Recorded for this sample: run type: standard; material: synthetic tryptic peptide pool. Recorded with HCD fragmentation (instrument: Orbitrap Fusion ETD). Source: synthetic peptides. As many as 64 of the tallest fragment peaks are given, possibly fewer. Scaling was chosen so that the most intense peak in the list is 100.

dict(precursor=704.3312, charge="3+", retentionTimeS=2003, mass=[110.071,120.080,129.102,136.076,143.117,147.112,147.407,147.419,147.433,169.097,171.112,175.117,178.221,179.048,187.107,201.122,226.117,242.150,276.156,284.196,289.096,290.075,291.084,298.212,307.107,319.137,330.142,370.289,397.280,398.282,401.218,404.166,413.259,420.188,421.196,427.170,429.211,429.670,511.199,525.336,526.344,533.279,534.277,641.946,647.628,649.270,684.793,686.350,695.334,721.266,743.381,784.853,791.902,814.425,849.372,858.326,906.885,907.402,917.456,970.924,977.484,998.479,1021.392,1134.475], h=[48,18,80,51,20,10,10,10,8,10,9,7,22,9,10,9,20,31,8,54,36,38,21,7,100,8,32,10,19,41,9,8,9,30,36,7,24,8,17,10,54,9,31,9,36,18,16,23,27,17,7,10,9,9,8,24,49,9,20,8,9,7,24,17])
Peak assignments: [(319.137, "y_2 +HY"), (721.266, "y_5 +C(cam)QN"), (858.326, "y_6 +H"), (429.670, "y_6++"), (1021.392, "y_7 +Y"), (511.199, "y_7++"), (1134.475, "y_8 +I"), (649.270, "y_9++ +Y"), (684.793, "y_10++ +A"), (784.853, "y_12++ +SL"), (849.372, "y_13++ +E"), (906.885, "y_14++ +D"), (970.924, "y_15++ +K"), (647.628, "y_15+++"), (171.112, "b_2 +GL"), (743.381, "b_7"), (814.425, "b_8 +A"), (977.484, "b_9 +Y"), (143.117, "a_2"), (110.071, "imm(H)"), (136.076, "imm(Y)")]
Assignment: GLKDESLAYIYHC(cam)QNHY (prob. 90%)
Calculated monoisotopic mass: 2109.9578 Da
Backbone bonds with an ion: 11 of 16
Termini: one end was not made by the enzyme